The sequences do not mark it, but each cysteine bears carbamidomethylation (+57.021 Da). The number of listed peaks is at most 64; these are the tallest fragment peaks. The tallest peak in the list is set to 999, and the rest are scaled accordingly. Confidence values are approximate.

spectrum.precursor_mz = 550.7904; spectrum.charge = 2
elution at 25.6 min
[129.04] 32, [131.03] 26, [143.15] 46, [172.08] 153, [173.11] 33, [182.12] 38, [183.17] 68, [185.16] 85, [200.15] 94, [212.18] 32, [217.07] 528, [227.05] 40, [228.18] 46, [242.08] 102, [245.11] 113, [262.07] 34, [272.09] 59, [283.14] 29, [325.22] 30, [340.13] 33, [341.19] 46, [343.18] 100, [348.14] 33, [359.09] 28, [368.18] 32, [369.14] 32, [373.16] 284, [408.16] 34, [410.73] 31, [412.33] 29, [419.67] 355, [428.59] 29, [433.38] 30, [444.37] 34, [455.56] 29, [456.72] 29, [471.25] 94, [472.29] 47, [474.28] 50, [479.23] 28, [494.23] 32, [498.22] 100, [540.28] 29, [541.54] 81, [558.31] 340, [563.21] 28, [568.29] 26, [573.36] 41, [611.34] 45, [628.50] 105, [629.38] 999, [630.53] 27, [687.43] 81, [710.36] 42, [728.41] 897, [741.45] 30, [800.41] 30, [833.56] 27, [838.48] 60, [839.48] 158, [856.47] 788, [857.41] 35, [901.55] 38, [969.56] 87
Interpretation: MLQVASQASR(+10)
How sure: firm
Modified residues: a heavy SILAC label on R10
Elemental formula: C38[13C]6H79N11[15N]4O15S
Theoretical neutral mass: 1099.5683 Da
Mass error: -1.9 ppm
Bond coverage: 9 of 9
Species: Homo sapiens
Peak annotations: [(185.16, "y1"), (217.07, "a2"), (227.05, "b2-18"), (245.11, "b2"), (272.09, "y2"), (325.22, "y3-18"), (343.18, "y3"), (373.16, "b3"), (444.37, "a4"), (471.25, "y4"), (472.29, "b4"), (540.28, "y5-18"), (558.31, "y5"), (611.34, "y6-18"), (629.38, "y6"), (630.53, "y6 13C"), (710.36, "y7-18"), (728.41, "y7"), (741.45, "b7-17"), (838.48, "y8-18"), (839.48, "y8-17"), (856.47, "y8"), (857.41, "y8 13C"), (969.56, "y9")]

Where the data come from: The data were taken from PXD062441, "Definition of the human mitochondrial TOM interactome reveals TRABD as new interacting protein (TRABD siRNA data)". Sample organism: Homo sapiens. Conditions of this sample: strain: HEK293 Flp-In T-REx; material: whole cell lysate; medium: SILAC DMEM high glucose with 10% dialyzed FBS; time: 72 h after siRNA transfection; silac mix: TRABD siRNA versus non-targeting siRNA. Digestion was done with trypsin. Acquisition details: instrument Orbitrap Ascend, fragmentation HCD. Fragment m/z values are accurate only to about 0.5.